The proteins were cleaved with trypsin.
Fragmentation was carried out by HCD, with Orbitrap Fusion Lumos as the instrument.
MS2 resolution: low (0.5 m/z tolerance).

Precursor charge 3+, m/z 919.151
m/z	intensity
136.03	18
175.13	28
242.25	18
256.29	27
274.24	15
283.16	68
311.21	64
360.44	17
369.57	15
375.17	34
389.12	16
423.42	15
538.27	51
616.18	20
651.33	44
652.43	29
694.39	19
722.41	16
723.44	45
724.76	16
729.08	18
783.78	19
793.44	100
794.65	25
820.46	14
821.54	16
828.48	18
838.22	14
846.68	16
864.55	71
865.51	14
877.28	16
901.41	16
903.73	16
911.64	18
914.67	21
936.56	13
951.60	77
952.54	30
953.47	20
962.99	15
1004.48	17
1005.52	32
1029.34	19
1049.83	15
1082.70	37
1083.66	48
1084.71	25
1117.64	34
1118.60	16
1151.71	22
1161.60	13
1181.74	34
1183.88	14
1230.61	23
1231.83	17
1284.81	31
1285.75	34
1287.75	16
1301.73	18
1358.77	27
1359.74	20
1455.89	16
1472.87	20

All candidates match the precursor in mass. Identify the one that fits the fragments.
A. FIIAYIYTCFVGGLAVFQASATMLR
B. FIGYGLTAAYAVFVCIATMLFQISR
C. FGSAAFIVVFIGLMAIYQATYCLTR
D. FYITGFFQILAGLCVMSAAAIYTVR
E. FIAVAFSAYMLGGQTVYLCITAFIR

Best fit: D

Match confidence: 0.99
Explained peaks: 175.13 -> y(1) +R, 274.24 -> y(2) +V, 375.17 -> y(3) +T, 538.27 -> y(4) +Y, 651.33 -> y(5) +I, 722.41 -> y(6) +A, 793.44 -> y(7) +A, 864.55 -> y(8) +A, 951.60 -> y(9) +S, 1082.70 -> y(10) +M, 1181.74 -> y(11) +V, 1284.81 -> y(12) +C, 311.21 -> b(2) +FY, 1004.48 -> b(8), 1117.64 -> b(9) +I, 1230.61 -> b(10) +L, 1301.73 -> b(11) +A, 1358.77 -> b(12) +G, 256.29 -> y(2)-H2O, 828.48 -> b(15)-H2O++, 283.16 -> a(2), 136.03 -> immonium Y, 865.51 -> y(8) 13C, 952.54 -> y(9) 13C, 1118.60 -> b(9) 13C, 1359.74 -> b(12) 13C